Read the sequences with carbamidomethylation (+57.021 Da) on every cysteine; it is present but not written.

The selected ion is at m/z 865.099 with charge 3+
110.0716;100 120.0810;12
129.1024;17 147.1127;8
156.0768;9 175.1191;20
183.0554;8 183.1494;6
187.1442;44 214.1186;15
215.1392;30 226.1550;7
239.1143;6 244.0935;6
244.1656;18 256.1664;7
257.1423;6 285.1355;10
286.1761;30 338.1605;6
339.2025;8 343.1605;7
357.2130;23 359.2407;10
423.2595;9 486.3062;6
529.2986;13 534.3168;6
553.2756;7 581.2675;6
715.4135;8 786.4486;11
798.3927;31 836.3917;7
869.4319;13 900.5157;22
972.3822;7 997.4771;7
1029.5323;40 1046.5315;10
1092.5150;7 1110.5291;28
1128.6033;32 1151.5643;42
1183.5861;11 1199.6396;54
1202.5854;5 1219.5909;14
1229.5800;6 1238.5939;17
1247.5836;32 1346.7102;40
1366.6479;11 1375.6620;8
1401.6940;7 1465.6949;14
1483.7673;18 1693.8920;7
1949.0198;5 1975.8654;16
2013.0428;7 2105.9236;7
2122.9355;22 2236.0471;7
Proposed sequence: VNETHTM[Oxidation]APIHFAVENANIEALR
Confidence in the match: high, 99%
Next best: none
Modifications: oxidation on M7
Matched intensity: 55%
Cleavages seen: 13 of 22
Species: Spodoptera frugiperda
Order taken from the database: V1-N2, T4-H5, T6-A8, P9-I10, E15-N16, N18-E20, A21-L22
Peak labels:
110.0716;100(imm. H) 120.0810;12(imm. F)
129.1024;17(unassigned) 147.1127;8(unassigned)
156.0768;9(unassigned) 175.1191;20(y(1))
183.0554;8(unassigned) 183.1494;6(unassigned)
187.1442;44(unassigned) 214.1186;15(b(2))
215.1392;30(unassigned) 226.1550;7(unassigned)
239.1143;6(internal-TH) 244.0935;6(internal-NE)
244.1656;18(unassigned) 256.1664;7(unassigned)
257.1423;6(internal-HF-CO) 285.1355;10(internal-HF)
286.1761;30(unassigned) 338.1605;6(unassigned)
339.2025;8(unassigned) 343.1605;7(b(3))
357.2130;23(unassigned) 359.2407;10(y(3))
423.2595;9(unassigned) 486.3062;6(unassigned)
529.2986;13(unassigned) 534.3168;6(unassigned)
553.2756;7(a(5)) 581.2675;6(b(5))
715.4135;8(y(6)) 786.4486;11(y(7))
798.3927;31(unassigned) 836.3917;7(b(8)-CH4SO)
869.4319;13(unassigned) 900.5157;22(unassigned)
972.3822;7(unassigned) 997.4771;7(unassigned)
1029.5323;40(y(9)) 1046.5315;10(b(10)-CH4SO)
1092.5150;7(b(10)-H2O) 1110.5291;28(b(10))
1128.6033;32(y(10)) 1151.5643;42(unassigned)
1183.5861;11(b(11)-CH4SO) 1199.6396;54(y(11))
1202.5854;5(unassigned) 1219.5909;14(a(11))
1229.5800;6(b(11)-H2O) 1238.5939;17(unassigned)
1247.5836;32(b(11)) 1346.7102;40(y(12))
1366.6479;11(unassigned) 1375.6620;8(unassigned)
1401.6940;7(b(13)-CH4SO) 1465.6949;14(b(13))
1483.7673;18(y(13)) 1693.8920;7(y(15))
1949.0198;5(y(18)-CH4SO) 1975.8654;16(unassigned)
2013.0428;7(y(18)) 2105.9236;7(unassigned)
2122.9355;22(unassigned) 2236.0471;7(unassigned)

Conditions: Species listed for the study: Spodoptera frugiperda and Trichoplusia ni. The sample: strain: Sf21; material: cells; extract: tryptic peptides, high pH reversed-phase prefractionated; method: MaxQuant Andromeda peak list, HCD FTMS. Proteolysis: trypsin. The software merged each recognised isotope cluster into one peak at charge 1.